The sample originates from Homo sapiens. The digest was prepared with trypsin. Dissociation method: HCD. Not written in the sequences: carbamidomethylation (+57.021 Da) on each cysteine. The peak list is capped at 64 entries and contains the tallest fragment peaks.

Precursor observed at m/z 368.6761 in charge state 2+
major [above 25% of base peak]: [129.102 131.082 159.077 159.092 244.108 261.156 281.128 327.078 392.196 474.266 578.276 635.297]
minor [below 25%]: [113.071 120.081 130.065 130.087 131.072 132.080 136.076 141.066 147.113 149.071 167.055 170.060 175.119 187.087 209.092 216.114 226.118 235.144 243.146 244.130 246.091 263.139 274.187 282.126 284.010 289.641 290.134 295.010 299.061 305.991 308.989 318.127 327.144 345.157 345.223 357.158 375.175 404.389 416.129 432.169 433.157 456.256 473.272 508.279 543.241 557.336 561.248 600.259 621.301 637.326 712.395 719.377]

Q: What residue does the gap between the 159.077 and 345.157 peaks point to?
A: The spacing comes out at 186.080. That corresponds to tryptophan (W), residue mass 186.079.

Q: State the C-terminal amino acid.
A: Residue: lysine (K).

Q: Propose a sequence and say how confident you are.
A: TGWMNK
Estimated probability: 99%

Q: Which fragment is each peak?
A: [(129.10, "y1-H2O"), (130.09, "y1-NH3"), (131.08, "a2"), (141.07, "b2-H2O"), (147.11, "y1"), (159.08, "b2"), (159.09, "imm W"), (216.11, "internal GW-CO"), (243.15, "y2-H2O"), (244.11, "internal GW"), (244.13, "y2-NH3"), (246.09, "internal MN"), (261.16, "y2"), (281.13, "y4-NH3++"), (289.64, "y4++"), (290.13, "internal WM-CO"), (318.13, "internal WM"), (327.14, "b3-H2O"), (345.16, "b3"), (392.20, "y3"), (432.17, "internal WMN"), (561.25, "y4-NH3"), (578.28, "y4"), (635.30, "y5")]

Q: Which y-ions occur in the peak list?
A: y1, y2, y3, y4 and y5.

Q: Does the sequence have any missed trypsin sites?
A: Zero missed sites.